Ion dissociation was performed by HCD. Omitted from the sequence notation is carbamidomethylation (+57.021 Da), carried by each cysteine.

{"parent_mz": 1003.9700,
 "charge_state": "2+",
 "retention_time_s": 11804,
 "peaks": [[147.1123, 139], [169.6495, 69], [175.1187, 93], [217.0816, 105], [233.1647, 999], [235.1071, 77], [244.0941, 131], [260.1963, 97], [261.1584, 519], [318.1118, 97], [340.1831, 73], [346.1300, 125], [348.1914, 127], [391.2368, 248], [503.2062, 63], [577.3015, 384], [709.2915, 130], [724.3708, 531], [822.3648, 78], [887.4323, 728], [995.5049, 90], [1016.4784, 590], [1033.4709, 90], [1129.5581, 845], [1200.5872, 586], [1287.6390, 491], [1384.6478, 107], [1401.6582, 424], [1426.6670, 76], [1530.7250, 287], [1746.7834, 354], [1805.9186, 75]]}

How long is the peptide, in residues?
Its length is 17 residues.

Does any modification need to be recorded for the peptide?
Negative.

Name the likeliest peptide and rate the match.
IFSEENSALEYFGEMLK (0.99)

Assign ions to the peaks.
ion	m/z
y1+	147.1123
y2+	260.1963
y3+	391.2368
y5+	577.3015
y6+	724.3708
y7+	887.4323
y8+	1016.4784
y9+	1129.5581
y10+	1200.5872
y11+	1287.6390
y12+	1401.6582
y13+	1530.7250
y15+	1746.7834
b2+	261.1584
b3+	348.1914
y12-NH3+	1384.6478
a2+	233.1647
internal SE	217.0816
internal FS	235.1071
internal EN	244.0941
internal GEM	318.1118

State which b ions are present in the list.
b2 and b3.